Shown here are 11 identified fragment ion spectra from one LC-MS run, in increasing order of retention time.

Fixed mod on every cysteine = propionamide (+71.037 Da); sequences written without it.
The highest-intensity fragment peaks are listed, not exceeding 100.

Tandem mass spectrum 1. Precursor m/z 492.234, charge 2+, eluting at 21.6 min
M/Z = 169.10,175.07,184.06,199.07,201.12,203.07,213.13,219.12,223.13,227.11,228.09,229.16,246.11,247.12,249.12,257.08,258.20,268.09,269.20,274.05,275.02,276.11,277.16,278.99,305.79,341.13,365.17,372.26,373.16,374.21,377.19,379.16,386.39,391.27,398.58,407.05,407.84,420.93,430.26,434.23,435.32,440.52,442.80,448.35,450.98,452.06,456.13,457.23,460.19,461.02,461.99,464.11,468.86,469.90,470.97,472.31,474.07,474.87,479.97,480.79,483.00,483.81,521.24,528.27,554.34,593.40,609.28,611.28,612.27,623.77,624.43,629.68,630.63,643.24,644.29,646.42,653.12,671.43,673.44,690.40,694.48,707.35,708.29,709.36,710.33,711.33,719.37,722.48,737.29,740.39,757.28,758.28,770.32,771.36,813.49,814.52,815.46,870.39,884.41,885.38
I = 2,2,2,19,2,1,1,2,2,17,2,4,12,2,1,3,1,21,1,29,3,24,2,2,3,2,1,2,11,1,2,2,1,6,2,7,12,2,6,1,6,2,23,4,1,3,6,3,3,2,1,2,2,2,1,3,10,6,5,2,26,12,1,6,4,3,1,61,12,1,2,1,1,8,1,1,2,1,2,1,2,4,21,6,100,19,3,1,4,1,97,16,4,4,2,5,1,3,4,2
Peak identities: 276.11 (y2 +TR) | 391.27 (y3 +D) | 554.34 (y4 +Y) | 611.28 (y5 +G) | 710.33 (y6 +V) | 884.41 (y7 +C) | 442.80 (y7++) | 274.05 (b2 +VC) | 373.16 (b3 +V) | 430.26 (b4 +G) | 708.29 (b6 +YD) | 246.11 (a2) | 374.21 (b3 13C) | 612.27 (y5 13C) | 709.36 (b6 13C) | 711.33 (y6 13C) | 885.38 (y7 13C)
Candidate: VCVGYDTR
Probability correct: 99%

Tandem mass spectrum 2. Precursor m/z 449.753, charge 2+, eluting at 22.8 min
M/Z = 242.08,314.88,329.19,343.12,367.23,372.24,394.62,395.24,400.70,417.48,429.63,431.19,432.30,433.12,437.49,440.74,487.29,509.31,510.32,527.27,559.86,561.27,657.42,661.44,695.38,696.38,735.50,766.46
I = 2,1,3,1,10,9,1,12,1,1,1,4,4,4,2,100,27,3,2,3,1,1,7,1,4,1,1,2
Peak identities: 372.24 (y3 +PQK) | 487.29 (y4 +D) | 657.42 (y6 +GI) | 329.19 (y6++) | 527.27 (b5) | 395.24 (b4-NH3) | 509.31 (b5-H2O) | 440.74 (precursor-H2O++)
Candidate: QLGIDPQK
Probability correct: 90%

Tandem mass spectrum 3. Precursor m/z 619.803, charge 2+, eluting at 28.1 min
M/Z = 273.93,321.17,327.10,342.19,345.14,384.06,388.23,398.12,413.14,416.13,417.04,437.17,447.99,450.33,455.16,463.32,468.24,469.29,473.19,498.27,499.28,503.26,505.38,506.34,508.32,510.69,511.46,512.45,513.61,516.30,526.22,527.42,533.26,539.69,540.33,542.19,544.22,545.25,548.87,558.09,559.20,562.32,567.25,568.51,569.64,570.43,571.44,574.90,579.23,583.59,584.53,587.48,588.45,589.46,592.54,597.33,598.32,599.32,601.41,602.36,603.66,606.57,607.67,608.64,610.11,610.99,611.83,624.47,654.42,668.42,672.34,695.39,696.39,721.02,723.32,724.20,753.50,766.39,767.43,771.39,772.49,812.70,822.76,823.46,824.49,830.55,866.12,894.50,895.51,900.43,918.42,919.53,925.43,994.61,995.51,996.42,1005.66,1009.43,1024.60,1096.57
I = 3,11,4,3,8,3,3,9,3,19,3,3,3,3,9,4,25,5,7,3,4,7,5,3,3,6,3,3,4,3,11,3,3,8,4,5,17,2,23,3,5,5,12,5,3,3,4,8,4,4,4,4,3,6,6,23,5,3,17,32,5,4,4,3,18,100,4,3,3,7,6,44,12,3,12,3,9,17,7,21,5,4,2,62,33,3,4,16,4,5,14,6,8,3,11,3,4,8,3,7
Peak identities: 321.17 (y3 +SSK) | 468.24 (y4 +F) | 567.25 (y5 +V) | 624.47 (y6 +G) | 695.39 (y7 +A) | 766.39 (y8 +A) | 823.46 (y9 +G) | 894.50 (y10 +A) | 1009.43 (y11 +D) | 1096.57 (y12 +S) | 548.87 (y12++) | 345.14 (b4) | 416.13 (b5 +A) | 473.19 (b6 +G) | 544.22 (b7 +A) | 672.34 (b9 +AG) | 771.39 (b10 +V) | 918.42 (b11 +F) | 327.10 (b4-H2O) | 398.12 (b5-H2O) | 455.16 (b6-H2O) | 526.22 (b7-H2O) | 597.33 (b8-H2O) | 900.43 (b11-H2O) | 388.23 (a5) | 610.99 (precursor-H2O++) | 417.04 (b5 13C) | 469.29 (y4 13C) | 527.42 (b7-H2O 13C) | 545.25 (b7 13C) | 598.32 (b8-H2O 13C) | 696.39 (y7 13C) | 767.43 (y8 13C) | 772.49 (b10 13C) | 824.49 (y9 13C) | 895.51 (y10 13C) | 919.53 (b11 13C)
Candidate: AASDAGAAGVFSSK
Probability correct: 99%

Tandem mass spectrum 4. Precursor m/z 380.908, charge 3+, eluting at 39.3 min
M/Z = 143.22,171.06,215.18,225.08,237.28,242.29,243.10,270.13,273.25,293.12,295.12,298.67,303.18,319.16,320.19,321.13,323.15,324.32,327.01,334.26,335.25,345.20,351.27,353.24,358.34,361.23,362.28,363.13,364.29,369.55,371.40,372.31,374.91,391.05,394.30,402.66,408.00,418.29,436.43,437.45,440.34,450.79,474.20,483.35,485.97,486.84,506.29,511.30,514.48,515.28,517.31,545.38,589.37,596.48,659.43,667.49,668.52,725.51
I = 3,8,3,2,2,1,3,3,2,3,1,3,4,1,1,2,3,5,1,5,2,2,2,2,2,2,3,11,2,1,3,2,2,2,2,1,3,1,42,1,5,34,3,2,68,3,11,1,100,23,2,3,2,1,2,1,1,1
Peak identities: 303.18 (y2 +KR) | 351.27 (y6++) | 408.00 (y7++ +L) | 436.43 (y8++ +G) | 485.97 (y9++ +V) | 514.48 (y10++ +G) | 171.06 (b2 +LG) | 270.13 (b3 +V) | 440.34 (b5 +GL) | 362.28 (b8++ +AIV) | 506.29 (y10-NH3++)
Candidate: LGVGLAIVDKR
Probability correct: 98%

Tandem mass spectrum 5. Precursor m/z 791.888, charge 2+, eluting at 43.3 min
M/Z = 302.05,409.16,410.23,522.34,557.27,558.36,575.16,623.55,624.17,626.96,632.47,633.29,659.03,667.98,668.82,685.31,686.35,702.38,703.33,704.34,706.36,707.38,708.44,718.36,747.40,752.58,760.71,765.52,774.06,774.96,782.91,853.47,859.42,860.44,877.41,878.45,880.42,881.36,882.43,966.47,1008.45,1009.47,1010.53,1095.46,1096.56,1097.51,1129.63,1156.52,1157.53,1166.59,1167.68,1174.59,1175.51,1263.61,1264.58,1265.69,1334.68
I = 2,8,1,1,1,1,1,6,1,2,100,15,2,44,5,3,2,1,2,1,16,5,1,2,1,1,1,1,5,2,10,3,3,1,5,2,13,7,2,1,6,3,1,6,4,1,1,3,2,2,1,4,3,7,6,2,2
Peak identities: 409.16 (y3 +SFR) | 706.36 (y6 +PSI) | 880.42 (y7 +C) | 1008.45 (y8 +Q) | 1095.46 (y9 +S) | 1263.61 (y11 +PA) | 632.47 (y11++) | 667.98 (y12++ +A) | 703.33 (b7) | 877.41 (b8 +C) | 1174.59 (b11 +PSI) | 685.31 (b7-H2O) | 859.42 (b8-H2O) | 1156.52 (b11-H2O) | 782.91 (precursor-H2O++) | 410.23 (y3 13C) | 704.34 (b7 13C) | 707.38 (y6 13C) | 860.44 (b8-H2O 13C) | 878.45 (b8 13C) | 881.36 (y7 13C) | 1009.47 (y8 13C) | 1096.56 (y9 13C) | 1175.51 (b11 13C) | 1264.58 (y11 13C)
Candidate: FTAPASQCPSISFR
Probability correct: 99%

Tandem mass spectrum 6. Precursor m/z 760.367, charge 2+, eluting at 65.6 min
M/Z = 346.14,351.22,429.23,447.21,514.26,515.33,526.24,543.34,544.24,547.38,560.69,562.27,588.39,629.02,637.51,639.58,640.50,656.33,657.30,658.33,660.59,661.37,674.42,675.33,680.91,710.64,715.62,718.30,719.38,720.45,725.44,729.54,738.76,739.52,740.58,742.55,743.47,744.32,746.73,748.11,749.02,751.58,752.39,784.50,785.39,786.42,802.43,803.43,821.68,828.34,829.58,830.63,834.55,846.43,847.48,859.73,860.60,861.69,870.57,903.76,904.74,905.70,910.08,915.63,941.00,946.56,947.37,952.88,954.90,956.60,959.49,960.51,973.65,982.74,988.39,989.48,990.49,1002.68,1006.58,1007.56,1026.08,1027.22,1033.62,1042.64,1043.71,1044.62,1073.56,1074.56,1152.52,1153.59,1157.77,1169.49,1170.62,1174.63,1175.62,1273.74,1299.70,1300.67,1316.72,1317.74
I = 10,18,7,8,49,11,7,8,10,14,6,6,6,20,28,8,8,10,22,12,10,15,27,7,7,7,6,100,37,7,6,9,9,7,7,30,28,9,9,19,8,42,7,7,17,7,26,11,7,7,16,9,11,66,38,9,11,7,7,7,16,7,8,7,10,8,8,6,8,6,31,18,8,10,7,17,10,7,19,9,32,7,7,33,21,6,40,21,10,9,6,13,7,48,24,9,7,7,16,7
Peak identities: 351.22 (y3 +FGK) | 514.26 (y4 +Y) | 661.37 (y5 +F) | 718.30 (y6 +G) | 846.43 (y7 +Q) | 959.49 (y8 +L) | 1073.56 (y9 +N) | 1174.63 (y10 +T) | 1273.74 (y11 +V) | 637.51 (y11++) | 346.14 (b3 +MDV) | 447.21 (b4 +T) | 674.42 (b6 +NL) | 802.43 (b7 +Q) | 1006.58 (b9 +GF) | 1169.49 (b10 +Y) | 1316.72 (b11 +F) | 429.23 (b4-H2O) | 543.34 (b5-H2O) | 544.24 (b5-NH3) | 656.33 (b6-H2O) | 657.30 (b6-NH3) | 784.50 (b7-H2O) | 785.39 (b7-NH3) | 988.39 (b9-H2O) | 989.48 (b9-NH3) | 1152.52 (b10-NH3) | 751.58 (precursor-H2O++) | 515.33 (y4 13C) | 658.33 (b6-NH3 13C) | 675.33 (b6 13C) | 719.38 (y6 13C) | 786.42 (b7-NH3 13C) | 803.43 (b7 13C) | 847.48 (y7 13C) | 960.51 (y8 13C) | 990.49 (b9-NH3 13C) | 1007.56 (b9 13C) | 1074.56 (y9 13C) | 1153.59 (b10-NH3 13C) | 1170.62 (b10 13C) | 1175.62 (y10 13C) | 1317.74 (b11 13C)
Candidate: MDVTNLQGFYFGK
Probability correct: 99%

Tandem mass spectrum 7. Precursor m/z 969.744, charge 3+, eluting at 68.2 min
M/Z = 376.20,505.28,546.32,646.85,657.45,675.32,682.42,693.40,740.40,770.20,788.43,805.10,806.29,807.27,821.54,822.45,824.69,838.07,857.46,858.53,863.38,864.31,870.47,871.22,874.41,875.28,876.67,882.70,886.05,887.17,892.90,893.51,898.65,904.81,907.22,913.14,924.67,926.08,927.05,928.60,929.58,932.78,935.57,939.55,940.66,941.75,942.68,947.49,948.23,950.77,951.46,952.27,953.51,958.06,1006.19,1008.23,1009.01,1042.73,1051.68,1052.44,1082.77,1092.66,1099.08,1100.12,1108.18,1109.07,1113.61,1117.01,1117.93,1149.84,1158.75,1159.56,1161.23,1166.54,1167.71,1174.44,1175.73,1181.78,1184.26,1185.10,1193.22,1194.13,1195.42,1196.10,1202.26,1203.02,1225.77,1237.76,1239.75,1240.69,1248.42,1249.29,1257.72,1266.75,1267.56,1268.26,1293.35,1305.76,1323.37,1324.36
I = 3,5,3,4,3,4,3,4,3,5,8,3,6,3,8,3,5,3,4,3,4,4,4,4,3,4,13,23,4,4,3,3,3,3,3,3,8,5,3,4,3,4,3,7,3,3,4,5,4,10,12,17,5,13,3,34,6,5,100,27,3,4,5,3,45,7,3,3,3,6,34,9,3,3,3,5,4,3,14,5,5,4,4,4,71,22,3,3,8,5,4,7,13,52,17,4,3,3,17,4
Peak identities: 682.42 (y5) | 950.77 (y15++) | 1008.23 (y16++ +D) | 1051.68 (y17++ +S) | 1108.18 (y18++ +L) | 1158.75 (y19++ +T) | 1202.26 (y20++ +S) | 1266.75 (y21++ +E) | 1323.37 (y22++ +L) | 882.70 (y22+++) | 376.20 (b3 +DFL) | 505.28 (b4 +E) | 693.40 (b6 +ST) | 893.51 (b8 +LS) | 1257.72 (y21-H2O++)
Candidate: DFLESTLSDEEYWDESHAAQESYR
Probability correct: 99%

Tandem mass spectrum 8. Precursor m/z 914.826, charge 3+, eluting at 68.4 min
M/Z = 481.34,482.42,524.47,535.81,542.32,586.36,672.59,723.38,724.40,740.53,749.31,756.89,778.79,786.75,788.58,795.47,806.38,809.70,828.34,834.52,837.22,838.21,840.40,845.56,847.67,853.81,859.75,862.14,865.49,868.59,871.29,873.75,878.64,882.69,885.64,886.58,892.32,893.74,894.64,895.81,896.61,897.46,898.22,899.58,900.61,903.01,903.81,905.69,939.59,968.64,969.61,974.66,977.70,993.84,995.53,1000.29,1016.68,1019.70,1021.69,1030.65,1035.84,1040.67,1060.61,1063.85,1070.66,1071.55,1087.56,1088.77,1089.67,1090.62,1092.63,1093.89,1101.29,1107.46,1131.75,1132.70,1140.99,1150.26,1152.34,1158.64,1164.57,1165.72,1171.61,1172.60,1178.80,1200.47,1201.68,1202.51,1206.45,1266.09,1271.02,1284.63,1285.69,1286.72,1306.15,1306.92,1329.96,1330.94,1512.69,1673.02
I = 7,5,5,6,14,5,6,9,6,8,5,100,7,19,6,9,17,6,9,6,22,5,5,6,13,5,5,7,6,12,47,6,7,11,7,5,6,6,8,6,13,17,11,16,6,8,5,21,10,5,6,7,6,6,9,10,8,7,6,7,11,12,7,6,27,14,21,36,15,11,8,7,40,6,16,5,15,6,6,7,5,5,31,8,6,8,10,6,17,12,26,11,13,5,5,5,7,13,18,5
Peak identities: 845.56 (y8) | 1070.66 (y10 +PK) | 1171.61 (y11 +T) | 1284.63 (y12 +I) | 974.66 (y18++) | 1101.29 (y21++ +PGV) | 1266.09 (y24++ +TEV) | 542.32 (b5) | 795.47 (b8 +PGV) | 894.64 (b9 +V) | 786.75 (b15++) | 1673.02 (b16 +T) | 837.22 (b16++) | 885.64 (b17++ +P) | 1140.99 (b22++) | 1271.02 (b24++ +ME) | 1131.75 (b22-H2O++) | 895.81 (b9 13C) | 1071.55 (y10 13C) | 1172.60 (y11 13C)
Candidate: IVTEVPGVVSVTYNITPKPPSTMEAI
Probability correct: 99%

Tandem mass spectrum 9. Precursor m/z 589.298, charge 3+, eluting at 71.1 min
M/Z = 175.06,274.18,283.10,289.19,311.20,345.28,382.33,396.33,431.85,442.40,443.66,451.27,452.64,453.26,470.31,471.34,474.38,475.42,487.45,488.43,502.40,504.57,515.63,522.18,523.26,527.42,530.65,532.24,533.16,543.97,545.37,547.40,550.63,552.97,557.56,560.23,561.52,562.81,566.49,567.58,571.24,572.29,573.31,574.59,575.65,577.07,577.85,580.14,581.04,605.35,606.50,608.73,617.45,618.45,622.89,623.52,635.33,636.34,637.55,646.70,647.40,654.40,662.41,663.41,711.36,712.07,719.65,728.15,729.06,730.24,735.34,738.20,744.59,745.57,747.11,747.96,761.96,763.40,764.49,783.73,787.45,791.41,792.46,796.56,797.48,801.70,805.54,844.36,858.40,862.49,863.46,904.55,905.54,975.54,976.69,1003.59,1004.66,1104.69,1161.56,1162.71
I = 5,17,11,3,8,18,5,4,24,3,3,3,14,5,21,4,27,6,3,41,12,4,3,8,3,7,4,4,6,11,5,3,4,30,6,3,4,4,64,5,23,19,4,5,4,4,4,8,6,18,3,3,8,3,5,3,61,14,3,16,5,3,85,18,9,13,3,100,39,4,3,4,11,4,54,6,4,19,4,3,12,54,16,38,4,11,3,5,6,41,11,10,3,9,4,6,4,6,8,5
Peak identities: 175.06 (y1 +R) | 274.18 (y2 +V) | 345.28 (y3 +A) | 474.38 (y4 +E) | 605.35 (y5 +M) | 662.41 (y6 +G) | 791.41 (y7 +E) | 904.55 (y8 +L) | 452.64 (y8++) | 1003.59 (y9 +V) | 502.40 (y9++) | 566.49 (y10++ +Q) | 622.89 (y11++ +I) | 744.59 (y14++ +ATA) | 451.27 (b4) | 522.18 (b5 +A) | 635.33 (b6 +I) | 763.40 (b7 +Q) | 862.49 (b8 +V) | 431.85 (b8++) | 975.54 (b9 +L) | 488.43 (b9++) | 1104.69 (b10 +E) | 552.97 (b10++) | 1161.56 (b11 +G) | 646.70 (b12++ +M) | 711.36 (b13++ +E) | 747.11 (b14++ +A) | 796.56 (b15++ +V) | 543.97 (b10-H2O++) | 787.45 (b15-H2O++) | 475.42 (y4 13C) | 523.26 (b5 13C) | 606.50 (y5 13C) | 636.34 (b6 13C) | 663.41 (y6 13C) | 764.49 (b7 13C) | 792.46 (y7 13C) | 863.46 (b8 13C) | 905.54 (y8 13C) | 976.69 (b9 13C) | 1004.66 (y9 13C) | 1162.71 (b11 13C)
Candidate: YDATAIQVLEGMEAVR
Probability correct: 99%

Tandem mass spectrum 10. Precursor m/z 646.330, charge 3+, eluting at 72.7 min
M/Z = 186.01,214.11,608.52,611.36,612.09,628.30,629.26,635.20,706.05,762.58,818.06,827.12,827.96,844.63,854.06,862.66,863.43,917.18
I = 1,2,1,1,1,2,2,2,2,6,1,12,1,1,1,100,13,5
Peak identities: 706.05 (y11++) | 762.58 (y12++ +L) | 827.12 (y13++ +E) | 862.66 (y14++ +A) | 214.11 (b2 +NV) | 628.30 (a6)
Candidate: NVAELENLVWDHLQEK
Probability correct: 90%

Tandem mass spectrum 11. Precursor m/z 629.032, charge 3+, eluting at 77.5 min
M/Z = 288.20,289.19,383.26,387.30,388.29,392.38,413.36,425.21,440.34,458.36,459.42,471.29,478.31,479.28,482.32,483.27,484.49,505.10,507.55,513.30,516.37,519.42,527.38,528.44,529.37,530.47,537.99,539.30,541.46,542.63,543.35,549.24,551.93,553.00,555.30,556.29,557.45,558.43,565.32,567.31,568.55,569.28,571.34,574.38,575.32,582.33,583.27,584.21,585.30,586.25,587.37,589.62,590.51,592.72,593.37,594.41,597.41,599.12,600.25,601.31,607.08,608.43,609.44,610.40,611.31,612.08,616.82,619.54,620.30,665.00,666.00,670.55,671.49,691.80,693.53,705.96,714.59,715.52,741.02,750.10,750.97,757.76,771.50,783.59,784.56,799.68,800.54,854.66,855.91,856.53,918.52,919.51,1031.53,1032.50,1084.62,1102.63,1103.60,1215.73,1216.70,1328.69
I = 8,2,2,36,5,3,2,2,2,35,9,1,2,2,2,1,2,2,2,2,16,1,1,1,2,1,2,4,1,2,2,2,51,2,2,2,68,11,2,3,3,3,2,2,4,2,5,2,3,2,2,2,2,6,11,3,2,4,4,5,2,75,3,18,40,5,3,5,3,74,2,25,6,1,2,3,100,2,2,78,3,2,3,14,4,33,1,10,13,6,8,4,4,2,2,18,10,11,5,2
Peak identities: 288.20 (y2 +LR) | 387.30 (y3 +V) | 458.36 (y4 +A) | 557.45 (y5 +V) | 670.55 (y6 +L) | 783.59 (y7 +I) | 392.38 (y7++) | 854.66 (y8 +A) | 771.50 (b7) | 918.52 (b8 +F) | 1031.53 (b9 +L) | 516.37 (b9++) | 1102.63 (b10 +A) | 551.93 (b10++) | 1215.73 (b11 +I) | 608.43 (b11++) | 665.00 (b12++ +L) | 714.59 (b13++ +V) | 750.10 (b14++ +A) | 799.68 (b15++ +V) | 855.91 (b16++ +L) | 1084.62 (b10-H2O) | 388.29 (y3 13C) | 459.42 (y4 13C) | 558.43 (y5 13C) | 671.49 (y6 13C) | 784.56 (y7 13C) | 919.51 (b8 13C) | 1032.50 (b9 13C) | 1103.60 (b10 13C) | 1216.70 (b11 13C)
Candidate: TPEDSLQFLAILVAVLR
Probability correct: 99%

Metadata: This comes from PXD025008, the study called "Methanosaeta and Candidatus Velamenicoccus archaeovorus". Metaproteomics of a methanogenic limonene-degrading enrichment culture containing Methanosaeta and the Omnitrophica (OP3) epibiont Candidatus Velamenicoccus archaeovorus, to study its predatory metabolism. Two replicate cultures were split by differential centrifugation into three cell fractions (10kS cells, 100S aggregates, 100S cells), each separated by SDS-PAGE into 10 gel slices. Recorded for this sample: run type: fraction series; organism: Methanosaeta and Candidatus Velamenicoccus archaeovorus (enrichment culture); material: cells; medium: methanogenic medium with limonene as carbon source; extract: 10 000 S pellet (10kS cells); fraction: gel slice 02. Cleavage enzyme: trypsin. Peptides were fragmented with CID and the spectra were recorded on LTQ Orbitrap Velos. MS2 resolution: low (0.5 m/z tolerance).